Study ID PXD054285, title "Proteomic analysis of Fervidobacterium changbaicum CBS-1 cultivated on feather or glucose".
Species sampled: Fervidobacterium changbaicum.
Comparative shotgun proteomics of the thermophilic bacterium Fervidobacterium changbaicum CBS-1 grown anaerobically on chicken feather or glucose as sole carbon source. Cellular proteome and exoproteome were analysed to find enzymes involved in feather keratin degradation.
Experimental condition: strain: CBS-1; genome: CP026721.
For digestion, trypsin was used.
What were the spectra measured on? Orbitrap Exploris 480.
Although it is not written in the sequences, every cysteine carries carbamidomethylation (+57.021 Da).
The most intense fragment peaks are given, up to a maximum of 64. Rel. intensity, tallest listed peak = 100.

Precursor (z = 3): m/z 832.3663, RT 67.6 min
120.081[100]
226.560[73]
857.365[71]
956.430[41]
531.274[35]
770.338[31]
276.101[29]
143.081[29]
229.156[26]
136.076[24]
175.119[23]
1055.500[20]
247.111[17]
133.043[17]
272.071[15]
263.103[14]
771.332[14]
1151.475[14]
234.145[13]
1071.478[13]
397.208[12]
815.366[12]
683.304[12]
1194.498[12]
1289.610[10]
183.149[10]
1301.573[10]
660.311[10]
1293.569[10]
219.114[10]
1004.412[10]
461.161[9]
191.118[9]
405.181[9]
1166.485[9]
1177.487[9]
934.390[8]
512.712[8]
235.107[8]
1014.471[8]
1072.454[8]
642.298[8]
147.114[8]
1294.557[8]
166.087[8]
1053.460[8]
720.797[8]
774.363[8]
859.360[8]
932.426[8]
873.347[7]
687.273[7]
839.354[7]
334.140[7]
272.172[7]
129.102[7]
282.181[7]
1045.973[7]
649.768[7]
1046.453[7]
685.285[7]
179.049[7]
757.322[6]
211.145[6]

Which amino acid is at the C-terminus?
Lysine (K).

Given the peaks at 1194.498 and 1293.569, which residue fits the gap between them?
Spacing 99.071 -> valine (V), residue mass 99.068.

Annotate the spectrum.
147.114 y(1) +K
234.145 y(2) +S
397.208 y(3) +Y
683.304 y(6) +GND
770.338 y(7) +S
857.365 y(8) +S
956.430 y(9) +V
1055.500 y(10) +V
1045.973 y(19)^2+
143.081 b(2) +AA
405.181 b(4) +FD
1194.498 b(11)
1293.569 b(12) +V
720.797 b(13)^2+ +M[Oxidation]
129.102 y(1)-18
839.354 y(8)-18
642.298 y(12)-18^2+
1166.485 b(22)-17^2+
191.118 internal-AF-28
219.114 internal-AF
235.107 internal-YA
247.111 internal-VM[Oxidation]
263.103 internal-FD
334.140 internal-AFD
120.081 F immonium
136.076 Y immonium

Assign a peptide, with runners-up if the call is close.
AAFDYAM[Oxidation]DHGVVM[Oxidation]VVSSGNDYSK (confident)

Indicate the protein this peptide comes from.
Peptidase S8 (CBS1_04240, A0ABX5QRB4), residues 302 to 324.

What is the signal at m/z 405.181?
The ion b(4) gives the peak at m/z 405.181; it corresponds to the first 4 residues (AAFD), charge 1+.